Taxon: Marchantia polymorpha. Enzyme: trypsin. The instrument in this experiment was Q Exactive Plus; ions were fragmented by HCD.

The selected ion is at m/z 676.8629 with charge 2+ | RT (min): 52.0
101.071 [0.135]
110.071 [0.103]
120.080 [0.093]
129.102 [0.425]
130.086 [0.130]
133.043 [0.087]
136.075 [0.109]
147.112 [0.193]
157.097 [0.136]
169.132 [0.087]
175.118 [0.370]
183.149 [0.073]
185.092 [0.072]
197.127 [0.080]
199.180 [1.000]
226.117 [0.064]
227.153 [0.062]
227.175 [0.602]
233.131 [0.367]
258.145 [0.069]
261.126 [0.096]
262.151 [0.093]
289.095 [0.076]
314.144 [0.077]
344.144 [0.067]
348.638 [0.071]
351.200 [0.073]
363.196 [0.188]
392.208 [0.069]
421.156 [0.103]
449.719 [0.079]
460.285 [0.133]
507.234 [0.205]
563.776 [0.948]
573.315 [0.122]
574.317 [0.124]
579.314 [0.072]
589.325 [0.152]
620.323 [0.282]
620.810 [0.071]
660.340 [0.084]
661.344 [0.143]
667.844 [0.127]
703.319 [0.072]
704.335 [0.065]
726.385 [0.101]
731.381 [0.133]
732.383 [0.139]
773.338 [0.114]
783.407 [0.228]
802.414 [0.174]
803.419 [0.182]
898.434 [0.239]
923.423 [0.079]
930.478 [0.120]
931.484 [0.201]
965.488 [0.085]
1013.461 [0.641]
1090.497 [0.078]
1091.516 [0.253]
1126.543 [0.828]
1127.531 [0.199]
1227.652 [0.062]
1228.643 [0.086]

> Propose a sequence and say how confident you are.
* LIIDDGHEVVSR	99%

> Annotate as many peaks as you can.
ion	m/z
imm H	110.071
y1	175.118
a2	199.180
b2	227.175
y2	262.151
internal-IDD	344.144
y7++	392.208
y8++	449.719
y4	460.285
y9++	507.234
y10++	563.776
y5	589.325
y11++	620.323
y6	726.385
y7	783.407
y8	898.434
y9	1013.461
y10	1126.543

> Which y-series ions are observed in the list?
y1, y2, y4, y5, y6, y7, y8, y9, y10 and y11.

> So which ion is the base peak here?
That's a2 at m/z 199.180, in other words the first 2 residues (LI), charge 1+, minus CO.

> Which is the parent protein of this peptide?
Translation initiation factor 3 N-terminal domain-containing protein (Mp_3g10550, A0AAF6AZE4), residues 135 to 146; number of other genes with the same peptide: 1.

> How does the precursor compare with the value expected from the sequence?
The calculated m/z is 676.8621, so the error is +1.2 ppm.